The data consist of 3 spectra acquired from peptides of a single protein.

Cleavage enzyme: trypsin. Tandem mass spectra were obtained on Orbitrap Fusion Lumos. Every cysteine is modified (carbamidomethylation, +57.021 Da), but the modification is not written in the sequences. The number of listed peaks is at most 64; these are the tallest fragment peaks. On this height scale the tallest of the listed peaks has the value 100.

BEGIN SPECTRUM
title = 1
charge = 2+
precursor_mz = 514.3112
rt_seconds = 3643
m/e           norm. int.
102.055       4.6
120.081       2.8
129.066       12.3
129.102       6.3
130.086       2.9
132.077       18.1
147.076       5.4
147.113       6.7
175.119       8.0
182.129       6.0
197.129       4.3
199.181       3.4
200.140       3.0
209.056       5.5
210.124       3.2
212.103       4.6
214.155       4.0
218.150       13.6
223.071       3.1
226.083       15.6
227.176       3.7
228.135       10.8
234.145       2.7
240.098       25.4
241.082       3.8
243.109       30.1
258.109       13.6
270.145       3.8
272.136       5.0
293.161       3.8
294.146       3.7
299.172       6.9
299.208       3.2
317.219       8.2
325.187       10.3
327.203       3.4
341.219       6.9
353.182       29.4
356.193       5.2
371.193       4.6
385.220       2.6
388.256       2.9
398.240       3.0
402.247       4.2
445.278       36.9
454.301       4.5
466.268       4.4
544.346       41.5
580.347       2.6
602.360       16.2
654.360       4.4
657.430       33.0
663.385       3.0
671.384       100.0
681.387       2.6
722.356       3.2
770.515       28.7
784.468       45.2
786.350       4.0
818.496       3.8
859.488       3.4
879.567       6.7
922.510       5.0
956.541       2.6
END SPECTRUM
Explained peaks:
ion	m/z
y1	147.113
y2	218.150
y3	317.219
y4	388.256
y5	445.278
y6	544.346
y7	657.430
y8	770.515
b2	258.109
b3	371.193
y1-H2O	129.102
y1-NH3	130.086
y2-H2O	200.140
y3-H2O	299.208
b2-H2O	240.098
b2-NH3	241.082
b3-H2O	353.182
b4-H2O	466.268
a1	102.055
internal-VGA	228.135
internal-GAVA	299.172
internal-VGAV	327.203
internal-LVGA	341.219
internal-QLLV	454.301
ID: EQLLVGAVAK
Estimated confidence: very strong

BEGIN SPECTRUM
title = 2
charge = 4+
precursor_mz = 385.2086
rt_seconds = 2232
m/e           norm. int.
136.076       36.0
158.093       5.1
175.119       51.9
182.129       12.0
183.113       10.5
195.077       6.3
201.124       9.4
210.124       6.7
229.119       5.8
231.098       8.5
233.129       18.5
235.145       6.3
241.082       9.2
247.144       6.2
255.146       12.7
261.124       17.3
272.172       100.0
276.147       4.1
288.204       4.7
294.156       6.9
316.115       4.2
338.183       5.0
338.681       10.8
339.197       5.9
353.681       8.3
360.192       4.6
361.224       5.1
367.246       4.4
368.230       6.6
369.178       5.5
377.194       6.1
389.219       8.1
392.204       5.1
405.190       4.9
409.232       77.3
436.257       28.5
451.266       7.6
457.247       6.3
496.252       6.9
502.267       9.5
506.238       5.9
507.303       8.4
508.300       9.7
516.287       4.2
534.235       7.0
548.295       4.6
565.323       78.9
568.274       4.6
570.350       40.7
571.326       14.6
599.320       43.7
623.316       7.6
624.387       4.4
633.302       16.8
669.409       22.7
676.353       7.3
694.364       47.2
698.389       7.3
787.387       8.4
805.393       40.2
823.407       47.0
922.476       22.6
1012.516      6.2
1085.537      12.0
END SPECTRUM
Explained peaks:
ion	m/z
y1	175.119
y2	272.172
y3	409.232
y4	508.300
y5	565.323
y6	694.364
y7	823.407
y8	922.476
y9	1085.537
y1-NH3	158.093
y2-NH3	255.146
y3-NH3	392.204
y5-NH3	548.295
y6-H2O	676.353
y6-H2O++	338.681
y7-H2O	805.393
b2-H2O	210.124
b4-NH3	436.257
b5-NH3	599.320
b6-NH3	698.389
b9-H2O	1012.516
internal-VE-CO	201.124
internal-VE	229.119
internal-PY-CO	233.129
internal-PY	261.124
internal-GVH	294.156
internal-EEG	316.115
internal-PYV	360.192
internal-KPY	389.219
imm Y	136.076
ID: QVKPYVEEGVHPR
Estimated confidence: very strong

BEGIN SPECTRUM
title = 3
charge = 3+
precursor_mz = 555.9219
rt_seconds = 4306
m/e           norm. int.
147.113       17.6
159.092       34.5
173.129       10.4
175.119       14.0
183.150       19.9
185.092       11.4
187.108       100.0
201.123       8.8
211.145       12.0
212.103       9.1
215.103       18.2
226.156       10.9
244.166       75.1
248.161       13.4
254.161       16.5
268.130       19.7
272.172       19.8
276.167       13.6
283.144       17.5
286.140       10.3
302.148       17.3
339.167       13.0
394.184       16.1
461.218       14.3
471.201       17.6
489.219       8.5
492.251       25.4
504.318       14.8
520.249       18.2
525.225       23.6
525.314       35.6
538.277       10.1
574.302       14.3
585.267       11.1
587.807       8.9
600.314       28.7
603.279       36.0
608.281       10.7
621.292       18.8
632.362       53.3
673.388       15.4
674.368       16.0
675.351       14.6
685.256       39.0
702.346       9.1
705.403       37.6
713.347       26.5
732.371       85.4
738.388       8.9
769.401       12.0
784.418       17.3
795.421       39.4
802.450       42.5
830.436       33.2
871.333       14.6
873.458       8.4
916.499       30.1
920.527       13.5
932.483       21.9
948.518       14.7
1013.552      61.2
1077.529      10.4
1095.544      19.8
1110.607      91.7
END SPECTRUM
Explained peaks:
ion	m/z
y1	147.113
y2	248.161
y6	632.362
y7	795.421
b4	394.184
b5	525.225
b6	685.256
b7	871.333
imm W	159.092
ID: HAQGMCWYGVDITK
Estimated confidence: very strong
Probably mixed in: DVPSTAYTVGTCGIPK (3+, m/z 555.94): b2 215.103, y2 244.166, y5 574.302, y6 675.351, y7 732.371, y9 932.483, y10 1095.544

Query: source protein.
T-complex protein 1 subunit eta (g.26157, A0A1B6F0B1, Cuerna arida).

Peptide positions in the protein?
QVKPYVEEGVHPR (106-118), EQLLVGAVAK (430-439), HAQGMCWYGVDITK (467-480).

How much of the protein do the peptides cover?
In residues: 37 of 539, or 7%.